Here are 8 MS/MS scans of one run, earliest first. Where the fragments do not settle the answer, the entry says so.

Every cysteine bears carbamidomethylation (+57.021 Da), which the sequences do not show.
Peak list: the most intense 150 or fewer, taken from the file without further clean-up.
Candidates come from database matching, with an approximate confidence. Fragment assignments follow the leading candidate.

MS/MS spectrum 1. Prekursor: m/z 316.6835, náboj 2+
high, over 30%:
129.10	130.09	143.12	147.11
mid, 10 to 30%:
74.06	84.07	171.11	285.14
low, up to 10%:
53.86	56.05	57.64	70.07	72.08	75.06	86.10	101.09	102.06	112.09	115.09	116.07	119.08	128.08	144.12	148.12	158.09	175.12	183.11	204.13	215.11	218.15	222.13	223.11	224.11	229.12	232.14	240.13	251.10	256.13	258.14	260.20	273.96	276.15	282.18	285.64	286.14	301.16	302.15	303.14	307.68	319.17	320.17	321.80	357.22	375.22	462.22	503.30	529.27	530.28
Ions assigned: nothing assigned
Interpretation: unknown

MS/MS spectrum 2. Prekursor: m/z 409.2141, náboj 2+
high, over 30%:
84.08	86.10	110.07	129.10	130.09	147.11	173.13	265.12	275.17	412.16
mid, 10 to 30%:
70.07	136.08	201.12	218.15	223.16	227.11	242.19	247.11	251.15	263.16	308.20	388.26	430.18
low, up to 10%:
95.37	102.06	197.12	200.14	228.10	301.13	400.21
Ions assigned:
m/z 86.10: imm(L/I)
m/z 102.06: a1
m/z 110.07: imm(H)
m/z 129.10: y1-H2O
m/z 136.08: imm(Y)
m/z 147.11: y1
m/z 201.12: y2-NH3
m/z 218.15: y2
m/z 223.16: int. HI-CO
m/z 251.15: int. HI
m/z 263.16: y5^2
m/z 265.12: a2
m/z 275.17: y3
m/z 301.13: int. YH
m/z 388.26: y4
m/z 400.21: prec-H2O^2
m/z 412.16: b3-H2O
Interpretation: EYHIGAK
Reliability: 0.90
Mods: none; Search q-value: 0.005

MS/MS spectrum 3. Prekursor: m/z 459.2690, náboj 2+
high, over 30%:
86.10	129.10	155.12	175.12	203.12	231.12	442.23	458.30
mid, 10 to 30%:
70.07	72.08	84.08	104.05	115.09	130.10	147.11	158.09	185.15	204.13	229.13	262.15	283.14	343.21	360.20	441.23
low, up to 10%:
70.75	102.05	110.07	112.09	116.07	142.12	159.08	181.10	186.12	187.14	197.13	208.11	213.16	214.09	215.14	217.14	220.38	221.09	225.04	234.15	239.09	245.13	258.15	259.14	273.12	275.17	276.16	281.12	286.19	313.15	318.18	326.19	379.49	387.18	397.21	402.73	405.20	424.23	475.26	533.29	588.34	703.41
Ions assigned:
m/z 84.08: imm(K-NH3)
m/z 86.10: imm(L/I)
m/z 102.05: imm(E)
m/z 129.10: y1-H2O
m/z 147.11: y1
m/z 187.14: a2
m/z 197.13: b2-H2O
m/z 215.14: b2
m/z 258.15: y2-H2O
m/z 276.16: y2
m/z 387.18: y3-H2O
m/z 402.73: y7^2
m/z 405.20: y3
m/z 533.29: y4
m/z 703.41: y6
Interpretation: LTGIKEEK
Reliability: 0.80
Next best: something else [0.20]

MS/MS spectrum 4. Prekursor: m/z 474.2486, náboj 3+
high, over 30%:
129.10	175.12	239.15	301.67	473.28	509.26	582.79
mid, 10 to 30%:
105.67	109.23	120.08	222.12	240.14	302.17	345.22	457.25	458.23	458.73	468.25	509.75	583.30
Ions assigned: nothing assigned
Interpretation: unassigned

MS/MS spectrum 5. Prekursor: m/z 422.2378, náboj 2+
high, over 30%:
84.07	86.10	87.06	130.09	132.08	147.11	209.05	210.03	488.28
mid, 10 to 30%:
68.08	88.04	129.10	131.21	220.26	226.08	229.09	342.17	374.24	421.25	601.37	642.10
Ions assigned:
m/z 86.10: imm(L/I)
m/z 87.06: a1
m/z 129.10: y1-H2O
m/z 130.09: y1-NH3
m/z 147.11: y1
m/z 226.08: b2-NH3
m/z 374.24: y3
m/z 488.28: y4
m/z 601.37: y5
Interpretation: NQLNNLK
Reliability: 0.90
Mods: none; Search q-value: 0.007

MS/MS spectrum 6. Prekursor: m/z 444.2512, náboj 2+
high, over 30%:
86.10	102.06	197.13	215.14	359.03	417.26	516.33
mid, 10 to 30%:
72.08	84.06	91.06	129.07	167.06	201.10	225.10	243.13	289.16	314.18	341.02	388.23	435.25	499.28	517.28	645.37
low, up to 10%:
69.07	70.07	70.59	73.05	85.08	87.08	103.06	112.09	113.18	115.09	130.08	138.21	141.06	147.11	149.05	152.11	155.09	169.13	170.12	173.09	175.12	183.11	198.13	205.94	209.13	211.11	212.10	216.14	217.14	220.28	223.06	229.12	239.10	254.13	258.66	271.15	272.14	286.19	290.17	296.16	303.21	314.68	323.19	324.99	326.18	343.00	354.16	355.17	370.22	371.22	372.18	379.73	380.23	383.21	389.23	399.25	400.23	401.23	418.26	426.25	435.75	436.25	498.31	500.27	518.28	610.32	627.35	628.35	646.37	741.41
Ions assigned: nothing assigned
Interpretation: no peptide assigned

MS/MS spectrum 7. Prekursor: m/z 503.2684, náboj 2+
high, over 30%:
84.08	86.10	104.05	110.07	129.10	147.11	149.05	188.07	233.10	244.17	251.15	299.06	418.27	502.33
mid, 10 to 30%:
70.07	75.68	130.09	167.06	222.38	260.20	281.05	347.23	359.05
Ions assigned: nothing assigned
Interpretation: unassigned

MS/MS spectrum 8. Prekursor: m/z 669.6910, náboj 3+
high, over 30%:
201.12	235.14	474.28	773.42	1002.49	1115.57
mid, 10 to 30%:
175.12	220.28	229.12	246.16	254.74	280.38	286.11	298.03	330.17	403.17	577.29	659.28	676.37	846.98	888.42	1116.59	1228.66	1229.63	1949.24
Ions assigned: nothing assigned
Interpretation: no confident match

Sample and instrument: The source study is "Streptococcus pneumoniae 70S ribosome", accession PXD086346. Origin (species): Streptococcus pneumoniae TIGR4. Sample conditions: strain: TIGR4; material: purified 70S ribosome; extract: in-gel trypsin digest, three gel slices. Digestion enzyme: trypsin. Measurements were performed with Q Exactive HF as the instrument.